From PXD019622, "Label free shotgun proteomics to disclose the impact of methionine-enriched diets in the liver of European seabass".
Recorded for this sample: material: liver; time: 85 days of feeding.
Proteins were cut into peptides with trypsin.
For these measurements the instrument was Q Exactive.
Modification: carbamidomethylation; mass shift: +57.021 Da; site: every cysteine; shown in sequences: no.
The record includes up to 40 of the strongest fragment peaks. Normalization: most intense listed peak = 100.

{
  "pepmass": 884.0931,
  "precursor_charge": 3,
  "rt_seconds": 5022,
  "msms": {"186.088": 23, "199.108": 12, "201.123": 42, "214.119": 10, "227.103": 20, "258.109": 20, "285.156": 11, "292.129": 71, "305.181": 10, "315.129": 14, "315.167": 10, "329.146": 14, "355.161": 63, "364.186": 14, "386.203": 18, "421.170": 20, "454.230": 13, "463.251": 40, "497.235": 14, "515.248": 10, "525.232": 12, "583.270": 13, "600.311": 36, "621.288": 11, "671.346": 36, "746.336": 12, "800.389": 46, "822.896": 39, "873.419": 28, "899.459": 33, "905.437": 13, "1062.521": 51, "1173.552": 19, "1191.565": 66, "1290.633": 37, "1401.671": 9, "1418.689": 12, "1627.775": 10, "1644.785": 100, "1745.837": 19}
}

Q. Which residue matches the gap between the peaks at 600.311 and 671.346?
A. The spacing of 71.035 matches alanine (A), whose residue mass is 71.037.

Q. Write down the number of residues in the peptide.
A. The peptide is 24 residues long.

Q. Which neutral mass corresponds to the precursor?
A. 2649.257 Da; that is (m/z − 1.00728) times 3.

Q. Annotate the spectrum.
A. 1644.785 [y15] | 292.129 [internal YQ] | 1191.565 [y11] | 355.161 [internal PEQ] | 1062.521 [y10] | 800.389 [y8] | 201.123 [b2] | 463.251 [y5] | 822.896 [y15 2+] | 1290.633 [y12] | 600.311 [y6] | 671.346 [y7] | 899.459 [y9] | 873.419 [y16 2+] | 186.088 [internal AN] | 227.103 [internal PE] | 421.170 [internal YQE] | 258.109 [internal QE] | 1173.552 [b21 2+] | 1745.837 [y16] | 386.203 [internal ANVT] | 364.186 [b3] | 329.146 [internal QEA] | 315.129 [internal EAN] | 454.230 [internal PEQV] | 583.270 [internal PEQVE] | 905.437 [b8] | 1418.689 [y13] | 746.336 [internal PEQVEY] | 199.108 [internal TP] | 621.288 [b5] | 285.156 [internal ANV] | 315.167 [internal NVT] | 214.119 [internal NV] | 305.181 [y3] | 1401.671 [y13-NH3]

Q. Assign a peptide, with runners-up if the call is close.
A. SLYQEANVTPEQVEYVEAHGTGTK (99%)

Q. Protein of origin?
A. Fatty acid synthase (A0A8C4H7B7), residues 311 to 334; number of other genes with the same peptide: 5.

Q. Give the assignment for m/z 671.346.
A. Peak at m/z 671.346, assigned y7: the last 7 residues (AHGTGTK), charge 1+.